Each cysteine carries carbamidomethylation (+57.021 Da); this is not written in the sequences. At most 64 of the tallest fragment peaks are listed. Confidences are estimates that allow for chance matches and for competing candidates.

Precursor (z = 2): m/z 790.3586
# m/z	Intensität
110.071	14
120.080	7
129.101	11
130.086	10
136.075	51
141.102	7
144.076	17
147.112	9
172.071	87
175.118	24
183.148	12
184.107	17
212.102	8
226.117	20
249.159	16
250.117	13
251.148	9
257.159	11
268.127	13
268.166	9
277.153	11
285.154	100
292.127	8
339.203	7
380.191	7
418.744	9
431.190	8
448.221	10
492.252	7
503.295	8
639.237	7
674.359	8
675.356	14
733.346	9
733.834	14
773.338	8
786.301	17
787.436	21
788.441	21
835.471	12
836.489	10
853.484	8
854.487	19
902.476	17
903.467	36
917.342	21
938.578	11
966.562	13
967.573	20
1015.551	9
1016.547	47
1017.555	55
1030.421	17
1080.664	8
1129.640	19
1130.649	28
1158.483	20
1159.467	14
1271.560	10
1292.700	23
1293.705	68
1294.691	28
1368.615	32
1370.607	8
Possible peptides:
1. NPPLGALMFSCCGR: 99%
PTMs: only the fixed ones
Theoretical neutral mass: 1578.7105 Da
Error: -5.0 ppm
Matched intensity: 16%
Cleavages seen: 9 of 13
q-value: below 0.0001
Taxon: Nitrospira moscoviensis
Stretches of unproven order: G5-A6, S10-G13
Marked peaks:
- 1368.615: y12+
- 175.118: y1+
- 917.342: y7+
- 1158.483: y10+
- 1030.421: y8+
- 184.107: a2+
- 786.301: y6+
- 1271.560: y11+
- 733.346: y13++
- 212.102: b2+
- 292.127: b3-NH3+
- 639.237: y5+
- 120.080: imm(F)

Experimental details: Biological source: Nitrospira moscoviensis. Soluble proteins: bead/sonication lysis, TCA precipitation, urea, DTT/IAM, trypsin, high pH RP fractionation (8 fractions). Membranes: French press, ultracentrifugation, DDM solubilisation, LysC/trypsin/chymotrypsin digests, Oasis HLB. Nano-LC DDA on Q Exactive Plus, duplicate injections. Sample conditions: run type: fraction series; strain: M-1; genome: NZ_CP011801.1; material: cells; medium: NOB mineral salts medium with nitrite; setting: membrane bioreactor, steady state; extract: soluble protein fraction, high pH reversed-phase fractionated; fraction: high pH fraction 8. The protein sample was treated with trypsin for digestion.